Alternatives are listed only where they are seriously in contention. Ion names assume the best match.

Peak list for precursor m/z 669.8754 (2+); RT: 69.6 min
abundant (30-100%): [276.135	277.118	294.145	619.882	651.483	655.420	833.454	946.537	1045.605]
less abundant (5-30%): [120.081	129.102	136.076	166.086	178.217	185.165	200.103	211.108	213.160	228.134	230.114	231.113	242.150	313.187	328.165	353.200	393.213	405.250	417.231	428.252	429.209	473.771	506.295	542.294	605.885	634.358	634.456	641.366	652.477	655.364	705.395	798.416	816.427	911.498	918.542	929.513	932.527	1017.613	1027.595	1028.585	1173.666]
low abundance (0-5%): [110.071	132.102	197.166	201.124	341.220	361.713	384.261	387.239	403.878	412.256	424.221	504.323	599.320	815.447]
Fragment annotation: {"120.08": "imm(F)", "136.08": "imm(Y)", "166.09": "y1", "185.17": "int LV-CO", "200.10": "int QA", "213.16": "int LV", "228.13": "int VQ", "230.11": "int TQ", "242.15": "int QL", "276.14": "y2-H2O", "277.12": "y2-NH3", "294.15": "y2", "313.19": "int AQL", "328.17": "int QAQ", "341.22": "int QLV", "353.20": "b6^2", "387.24": "b3-H2O", "393.21": "y3", "405.25": "b3", "412.26": "int AQLV", "417.23": "b7^2", "429.21": "int TQAQ", "473.77": "b8^2", "506.30": "b4", "634.36": "b5", "705.40": "b6", "815.45": "b7-H2O", "816.43": "b7-NH3", "833.45": "b7", "918.54": "a8", "929.51": "b8-NH3", "946.54": "b8", "1017.61": "a9", "1027.60": "b9-H2O", "1028.59": "b9-NH3", "1045.61": "b9", "1173.67": "b10"}
Match: KYLTQAQLVQF
Certainty: high
Close rivals: none in contention
Modified residues: none
Calculated monoisotopic mass: 1337.7343 Da
Precursor error: +1.4 ppm
Cleavages seen: 8 of 10
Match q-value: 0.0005
Protein match: Very long chain fatty acid elongase 2 (ELOVL2, Q9NXB9)
Residues: 203-213
Protein's organism: Homo sapiens
Observed mass: 1337.736 Da
Stretches of unproven order: K1-L3

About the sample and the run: The biological source of the sample is Homo sapiens. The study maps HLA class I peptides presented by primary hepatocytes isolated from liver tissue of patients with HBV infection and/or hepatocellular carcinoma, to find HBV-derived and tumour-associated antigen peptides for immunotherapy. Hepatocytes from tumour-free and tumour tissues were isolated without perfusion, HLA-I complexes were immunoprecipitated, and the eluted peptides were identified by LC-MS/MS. Sample details: extract: HLA-I bound peptides (immunoprecipitation). Digestion: none; peptides measured without protease treatment. Spectra from Orbitrap Fusion Lumos, fragmentation method HCD.